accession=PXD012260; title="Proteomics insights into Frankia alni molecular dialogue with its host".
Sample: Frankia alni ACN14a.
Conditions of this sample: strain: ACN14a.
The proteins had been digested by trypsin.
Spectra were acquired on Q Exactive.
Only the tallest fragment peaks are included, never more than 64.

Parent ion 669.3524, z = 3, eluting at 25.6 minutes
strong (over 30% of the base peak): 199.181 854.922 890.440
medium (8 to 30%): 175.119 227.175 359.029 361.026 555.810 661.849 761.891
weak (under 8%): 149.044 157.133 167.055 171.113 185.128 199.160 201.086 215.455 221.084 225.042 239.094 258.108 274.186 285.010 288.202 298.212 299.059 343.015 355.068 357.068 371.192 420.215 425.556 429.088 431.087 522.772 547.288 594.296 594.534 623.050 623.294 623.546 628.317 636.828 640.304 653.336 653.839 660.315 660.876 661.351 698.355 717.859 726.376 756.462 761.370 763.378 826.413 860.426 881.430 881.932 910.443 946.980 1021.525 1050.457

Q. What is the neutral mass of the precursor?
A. Take the m/z, subtract 1.00728, multiply what remains by 3, and you get 2005.035 Da.

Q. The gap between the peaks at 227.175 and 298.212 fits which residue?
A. Observed difference: 71.037. Matching residue: alanine (A). Residue mass: 71.037.

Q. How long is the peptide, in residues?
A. 20 amino acid residues.

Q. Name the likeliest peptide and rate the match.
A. IIAGEAEPDAGRVVHAGSTR, confident

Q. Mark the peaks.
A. 890.44 = y18²⁺; 199.18 = a2; 854.92 = y17²⁺; 555.81 = y11²⁺; 661.85 = y13²⁺; 761.89 = y15²⁺; 227.18 = b2; 175.12 = y1; 946.98 = y19²⁺; 726.38 = y14²⁺; 258.11 = AGE internal; 881.93 = y18-NH3²⁺; 826.41 = y16²⁺; 298.21 = b3; 653.84 = y13-NH3²⁺+i; 881.43 = y18-H2O²⁺; 201.09 = EA internal; 628.32 = y6; 185.13 = IA internal; 157.13 = IA-CO internal; 653.34 = y13-NH3²⁺; 371.19 = IAGE internal; 717.86 = y14-NH3²⁺; 420.22 = y4

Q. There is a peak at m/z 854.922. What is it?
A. The ion observed at m/z 854.922 is y17²⁺. It represents the last 17 residues (GEAEPDAGRVVHAGSTR), charge 2+.